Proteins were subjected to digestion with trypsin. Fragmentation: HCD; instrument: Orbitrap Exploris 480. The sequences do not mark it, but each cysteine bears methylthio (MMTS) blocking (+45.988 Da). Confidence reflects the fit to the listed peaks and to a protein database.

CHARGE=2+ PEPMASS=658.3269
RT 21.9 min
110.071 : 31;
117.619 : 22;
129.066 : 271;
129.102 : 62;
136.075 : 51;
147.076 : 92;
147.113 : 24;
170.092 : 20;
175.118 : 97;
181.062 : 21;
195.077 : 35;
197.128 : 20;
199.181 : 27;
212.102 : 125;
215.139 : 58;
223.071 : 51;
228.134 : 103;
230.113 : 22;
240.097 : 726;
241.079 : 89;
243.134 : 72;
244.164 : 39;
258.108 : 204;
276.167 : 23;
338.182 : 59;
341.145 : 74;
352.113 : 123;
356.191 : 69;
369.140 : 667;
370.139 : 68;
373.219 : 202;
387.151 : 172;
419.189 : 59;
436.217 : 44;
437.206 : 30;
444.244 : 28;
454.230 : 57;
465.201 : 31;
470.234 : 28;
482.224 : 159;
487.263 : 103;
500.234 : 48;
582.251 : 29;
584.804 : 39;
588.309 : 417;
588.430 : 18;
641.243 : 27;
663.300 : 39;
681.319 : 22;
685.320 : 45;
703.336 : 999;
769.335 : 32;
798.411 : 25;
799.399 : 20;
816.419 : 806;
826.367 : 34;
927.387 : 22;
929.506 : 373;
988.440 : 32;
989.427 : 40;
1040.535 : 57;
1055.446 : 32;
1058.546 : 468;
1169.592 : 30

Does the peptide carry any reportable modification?
No.

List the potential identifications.
EQELIDTNPTR 0.99

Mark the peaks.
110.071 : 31 n/a;
117.619 : 22 n/a;
129.066 : 271 n/a;
129.102 : 62 n/a;
136.075 : 51 n/a;
147.076 : 92 n/a;
147.113 : 24 n/a;
170.092 : 20 n/a;
175.118 : 97 y1;
181.062 : 21 n/a;
195.077 : 35 n/a;
197.128 : 20 n/a;
199.181 : 27 n/a;
212.102 : 125 internal NP;
215.139 : 58 internal EL-CO;
223.071 : 51 n/a;
228.134 : 103 n/a;
230.113 : 22 a2;
240.097 : 726 b2-H2O;
241.079 : 89 b2-NH3;
243.134 : 72 internal EL;
244.164 : 39 n/a;
258.108 : 204 b2;
276.167 : 23 y2;
338.182 : 59 n/a;
341.145 : 74 n/a;
352.113 : 123 n/a;
356.191 : 69 y3-NH3;
369.140 : 667 b3-H2O;
370.139 : 68 n/a;
373.219 : 202 y3;
387.151 : 172 b3;
419.189 : 59 n/a;
436.217 : 44 n/a;
437.206 : 30 n/a;
444.244 : 28 n/a;
454.230 : 57 n/a;
465.201 : 31 n/a;
470.234 : 28 y4-NH3;
482.224 : 159 b4-H2O;
487.263 : 103 y4;
500.234 : 48 b4;
582.251 : 29 n/a;
584.804 : 39 y10-H2O^2+;
588.309 : 417 y5;
588.430 : 18 n/a;
641.243 : 27 n/a;
663.300 : 39 n/a;
681.319 : 22 n/a;
685.320 : 45 y6-H2O;
703.336 : 999 y6;
769.335 : 32 n/a;
798.411 : 25 y7-H2O;
799.399 : 20 y7-NH3;
816.419 : 806 y7;
826.367 : 34 n/a;
927.387 : 22 n/a;
929.506 : 373 y8;
988.440 : 32 n/a;
989.427 : 40 n/a;
1040.535 : 57 y9-H2O;
1055.446 : 32 n/a;
1058.546 : 468 y9;
1169.592 : 30 n/a

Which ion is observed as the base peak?
The signal at m/z 703.336 corresponds to y6, namely the last 6 residues (DTNPTR), charge 1+.